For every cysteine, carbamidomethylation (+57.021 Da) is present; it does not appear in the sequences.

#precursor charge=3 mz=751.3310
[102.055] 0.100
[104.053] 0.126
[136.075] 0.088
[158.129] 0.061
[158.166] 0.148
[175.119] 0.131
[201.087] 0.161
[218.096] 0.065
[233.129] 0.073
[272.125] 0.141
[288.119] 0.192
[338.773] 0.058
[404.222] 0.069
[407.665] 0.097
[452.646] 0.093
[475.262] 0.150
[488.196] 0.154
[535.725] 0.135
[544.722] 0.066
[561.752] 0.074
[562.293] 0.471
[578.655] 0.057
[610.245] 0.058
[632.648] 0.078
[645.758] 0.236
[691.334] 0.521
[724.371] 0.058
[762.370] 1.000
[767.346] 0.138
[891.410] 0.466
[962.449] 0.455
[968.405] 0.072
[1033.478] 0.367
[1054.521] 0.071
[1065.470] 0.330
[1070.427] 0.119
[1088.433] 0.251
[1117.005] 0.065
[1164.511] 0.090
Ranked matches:
- SEAAEAGNGAETMAAEAESAQTR [secure]
Elemental formula: C87H142N28O40S | Share of listed intensity explained: 70% | Backbone bonds with an ion: 12 of 22 | Measured neutral mass: 2250.971 Da
Peak identities: 102.055 immonium E, 104.053 immonium M, 175.119 y1, 201.087 int EA, 272.125 int EAA, 288.119 b3, 404.222 y3, 475.262 y4, 488.196 b5, 562.293 y5, 691.334 y6, 762.370 y7, 891.410 y8, 962.449 y9, 1033.478 y10, 1070.427 b12-H2O, 1088.433 b12, 1164.511 y11

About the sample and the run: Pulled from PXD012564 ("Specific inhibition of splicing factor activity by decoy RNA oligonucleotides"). The analysed material came from Homo sapiens. Sample conditions: strain: HEK293; material: nuclear extract; extract: biotinylated RNA oligonucleotide pull-down. The digestion used trypsin. Analysis was carried out on Q Exactive. Fragment peaks have been charge-reduced to 1+ wherever their charge could be determined.